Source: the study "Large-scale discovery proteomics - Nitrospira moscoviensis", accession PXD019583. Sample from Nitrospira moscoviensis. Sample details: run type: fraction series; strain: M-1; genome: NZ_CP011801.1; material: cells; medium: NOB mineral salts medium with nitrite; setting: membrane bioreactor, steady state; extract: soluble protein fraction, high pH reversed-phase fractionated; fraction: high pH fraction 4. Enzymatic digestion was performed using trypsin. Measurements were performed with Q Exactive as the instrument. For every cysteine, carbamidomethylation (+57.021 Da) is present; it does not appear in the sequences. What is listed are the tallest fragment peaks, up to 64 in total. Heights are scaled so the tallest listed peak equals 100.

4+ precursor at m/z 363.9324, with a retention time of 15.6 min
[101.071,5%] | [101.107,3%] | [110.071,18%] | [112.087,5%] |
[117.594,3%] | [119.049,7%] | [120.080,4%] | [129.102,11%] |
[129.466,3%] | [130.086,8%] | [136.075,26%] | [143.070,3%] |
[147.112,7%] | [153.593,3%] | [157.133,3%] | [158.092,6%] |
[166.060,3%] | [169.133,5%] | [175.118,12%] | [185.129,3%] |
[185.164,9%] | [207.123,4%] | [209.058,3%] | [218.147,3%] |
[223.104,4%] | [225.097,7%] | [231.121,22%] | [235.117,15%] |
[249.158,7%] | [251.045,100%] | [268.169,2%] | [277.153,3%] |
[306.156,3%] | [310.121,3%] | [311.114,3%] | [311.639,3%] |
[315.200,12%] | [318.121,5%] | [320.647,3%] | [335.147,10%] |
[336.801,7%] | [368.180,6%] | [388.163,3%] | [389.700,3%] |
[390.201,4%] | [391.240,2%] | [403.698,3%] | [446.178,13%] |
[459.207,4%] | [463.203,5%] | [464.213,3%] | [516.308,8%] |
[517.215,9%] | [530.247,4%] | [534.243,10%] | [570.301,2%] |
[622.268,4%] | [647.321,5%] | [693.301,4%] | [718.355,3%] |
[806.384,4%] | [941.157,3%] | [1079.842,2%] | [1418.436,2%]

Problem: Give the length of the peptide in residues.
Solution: Residues: 12.

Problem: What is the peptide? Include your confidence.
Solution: IYSHPHAIAQCR
Assignment confidence: firm, 99%

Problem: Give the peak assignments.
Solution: 136.075 = imm(Y), 110.071 = imm(H), 446.178 = y(3)-NH3, 175.118 = y(1), 335.147 = y(2), 534.243 = y(4), 517.215 = y(4)-NH3, 249.158 = a(2), 368.180 = b(6)^2+, 158.092 = y(1)-NH3, 463.203 = y(3), 647.321 = y(5), 318.121 = y(2)-NH3, 101.071 = imm(Q), 112.087 = imm(R-NH3), 806.384 = b(7), 459.207 = int SHPH, 306.156 = int PHA, 403.698 = b(7)^2+, 718.355 = y(6), 277.153 = b(2)

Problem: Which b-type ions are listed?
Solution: b2, b6 and b7.

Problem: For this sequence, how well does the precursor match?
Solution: Computed m/z 363.9346, giving -6.0 ppm error.

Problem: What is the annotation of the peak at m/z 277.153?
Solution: Peak at m/z 277.153, assigned b(2): the first 2 residues (IY), charge 1+.

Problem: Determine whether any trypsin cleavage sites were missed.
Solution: Count: 0.